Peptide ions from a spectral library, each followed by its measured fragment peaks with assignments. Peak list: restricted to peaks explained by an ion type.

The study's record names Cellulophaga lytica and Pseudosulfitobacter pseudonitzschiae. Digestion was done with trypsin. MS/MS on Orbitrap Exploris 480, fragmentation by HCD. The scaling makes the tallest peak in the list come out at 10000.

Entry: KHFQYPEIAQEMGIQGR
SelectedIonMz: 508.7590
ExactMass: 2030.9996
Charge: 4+
101.071(1793) [imm Q]
102.055(1454) [imm E]
104.053(2996) [imm M]
120.081(878) [imm F]
136.076(1641) [imm Y]
175.119(554) [y1]
200.103(649) [internal-AQ]
227.103(874) [internal-PE]
232.141(1009) [y2]
258.110(581) [internal-QE]
343.172(622) [y3-NH3]
360.199(4209) [y3]
465.727(1542) [b7++]
473.278(1724) [y4]
522.269(2252) [b8++]
530.305(10000) [y5]
557.788(2058) [b9++]
661.345(2339) [y6]
686.339(1542) [b11++]
704.351(1202) [b5]
790.388(1083) [y7]
930.449(1826) [b7]
1043.531(1151) [b8]
1114.568(1307) [b9]
//
P(correct): 99%

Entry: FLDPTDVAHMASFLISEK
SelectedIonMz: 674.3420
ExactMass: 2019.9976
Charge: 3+
120.081(10000) [imm F]
129.102(620) [y1-H2O]
147.113(756) [y1]
233.165(9375) [a2]
261.160(2460) [b2]
276.157(406) [y2]
314.135(825) [internal-DPT]
363.187(2539) [y3]
376.186(1724) [b3]
413.203(494) [internal-PTDV]
429.163(991) [internal-DPTD]
476.272(639) [y4]
484.240(532) [internal-PTDVA]
549.279(825) [y15+++]
581.803(766) [y10++]
621.300(421) [internal-PTDVAH]
666.858(507) [y12++]
724.365(891) [y13++]
774.891(983) [y14++]
814.415(862) [y15-H2O++]
823.418(7822) [y15++]
871.927(410) [y16-H2O++]
880.933(4873) [y16++]
894.494(1581) [y8]
937.482(607) [y17++]
937.980(882) [y17++ M+1]
1025.537(1641) [y9]
1162.589(1843) [y10]
1233.631(1447) [y11]
1285.608(674) [b12]
//
P(correct): 99%

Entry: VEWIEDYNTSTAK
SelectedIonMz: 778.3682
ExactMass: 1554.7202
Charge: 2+
129.102(1309) [y1-H2O]
136.075(363) [imm Y]
147.113(482) [y1]
159.092(6777) [imm W]
201.123(2334) [a2]
218.150(361) [y2]
229.118(2722) [b2]
272.176(3315) [internal-WI-CO]
288.135(300) [internal-EW-CO]
298.121(288) [internal-EW-H2O]
300.171(1044) [internal-WI]
316.127(572) [internal-EW]
319.198(436) [y3]
406.229(862) [y4]
415.198(3484) [b3]
429.215(391) [internal-EWI]
500.286(279) [a4]
507.280(817) [y5]
528.279(391) [b4]
621.322(1254) [y6]
655.800(427) [y11-NH3++]
664.309(313) [y11++]
784.384(1971) [y7]
899.411(3235) [y8]
1010.443(1234) [y9-H2O]
1028.454(10000) [y9]
1141.539(4692) [y10]
1327.619(2426) [y11]
//
P(correct): 99%

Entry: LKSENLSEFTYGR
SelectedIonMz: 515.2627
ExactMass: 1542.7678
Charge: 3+
102.055(2234) [imm E]
120.081(4847) [imm F]
136.076(10000) [imm Y]
175.119(1808) [y1]
201.123(1689) [internal-LS]
232.141(1428) [y2]
395.204(4431) [y3]
496.253(6170) [y4]
572.308(1571) [b5]
643.321(6665) [y5]
754.358(1428) [y6-H2O]
772.363(4049) [y6]
859.400(2679) [y7]
901.461(1428) [b8]
//
P(correct): 98%

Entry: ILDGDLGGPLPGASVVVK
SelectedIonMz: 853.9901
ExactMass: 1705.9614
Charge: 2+
147.113(929) [y1]
199.181(3000) [a2]
216.098(1796) [internal-GAS]
227.175(1770) [b2]
246.182(1193) [y2]
286.140(782) [internal-LDG]
288.083(1189) [internal-DGD]
342.204(926) [b3]
345.250(865) [y3]
401.166(2800) [internal-LDGD]
486.257(817) [a5]
496.240(1259) [b5-H2O]
511.288(1022) [internal-PGASVV]
514.251(3535) [b5]
531.351(811) [y5]
599.339(1157) [a6]
627.335(876) [b6]
741.379(726) [b8]
756.462(9609) [y8]
951.512(927) [b10]
966.599(5708) [y10]
1023.620(4478) [y11]
1080.642(10000) [y12]
1193.726(2529) [y13]
1365.768(1080) [y15]
1480.804(1885) [y16]
//
P(correct): 99%